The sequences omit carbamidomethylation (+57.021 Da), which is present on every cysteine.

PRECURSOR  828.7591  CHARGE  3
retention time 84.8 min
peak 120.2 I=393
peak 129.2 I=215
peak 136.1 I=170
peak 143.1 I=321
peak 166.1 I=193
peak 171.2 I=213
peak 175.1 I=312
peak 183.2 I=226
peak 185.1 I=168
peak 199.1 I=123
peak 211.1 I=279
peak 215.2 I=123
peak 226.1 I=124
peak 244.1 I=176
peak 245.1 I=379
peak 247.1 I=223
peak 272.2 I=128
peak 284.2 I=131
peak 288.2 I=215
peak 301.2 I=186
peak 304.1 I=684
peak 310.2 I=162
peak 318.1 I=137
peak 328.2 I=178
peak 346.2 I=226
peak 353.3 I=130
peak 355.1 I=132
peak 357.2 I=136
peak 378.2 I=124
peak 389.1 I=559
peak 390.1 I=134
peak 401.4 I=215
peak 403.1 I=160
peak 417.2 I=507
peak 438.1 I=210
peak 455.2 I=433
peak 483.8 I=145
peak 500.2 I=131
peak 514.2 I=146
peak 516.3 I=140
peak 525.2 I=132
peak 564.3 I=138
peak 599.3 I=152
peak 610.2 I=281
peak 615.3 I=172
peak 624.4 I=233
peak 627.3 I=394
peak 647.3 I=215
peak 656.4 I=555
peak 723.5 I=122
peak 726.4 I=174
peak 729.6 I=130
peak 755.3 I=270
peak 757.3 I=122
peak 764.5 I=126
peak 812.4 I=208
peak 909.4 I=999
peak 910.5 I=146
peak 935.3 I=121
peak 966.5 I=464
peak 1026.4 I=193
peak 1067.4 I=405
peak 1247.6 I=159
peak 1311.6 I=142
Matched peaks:
175.1: y1
288.2: y2
401.4: y3
755.3: y6
378.2: y6²⁺
812.4: y7
909.4: y8
455.2: y8²⁺
966.5: y9
483.8: y9²⁺
1067.4: y10
1311.6: y12
656.4: y12²⁺
247.1: b2
304.1: b3
417.2: b4
514.2: b5
627.3: b6
726.4: b7
1026.4: b10
647.3: y12-H2O²⁺
389.1: a4
120.2: F immonium
910.5: y8+i
Best candidate: VM(ox)GLPIVQGDFPM(ox)TGPGPQELIR
Assignment confidence: very strong, 99%
Modifications: oxidation on M2 and oxidation on M13 | Calculated monoisotopic mass: 2483.2553 Da | Precursor mass error: +0.1 ppm | Share of listed intensity explained: 54% | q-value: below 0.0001 | From protein: Putative virion structural protein 19 (SPN3US_0153, G5DEP6) | Protein positions: 73-95 | Organism: Salmonella phage | Precursor neutral mass: 2483.255 Da | Order not shown by the fragments: V1-M2, Q8-D10, P12-M13, P18-E20

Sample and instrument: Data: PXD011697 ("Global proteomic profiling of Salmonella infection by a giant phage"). Source organism: Salmonella phage SPN3US. The sample: material: cells; medium: M9CA medium with glucose. Protease: trypsin. Instrument of acquisition: Orbitrap Fusion Lumos. MS2 resolution: low (0.5 m/z tolerance).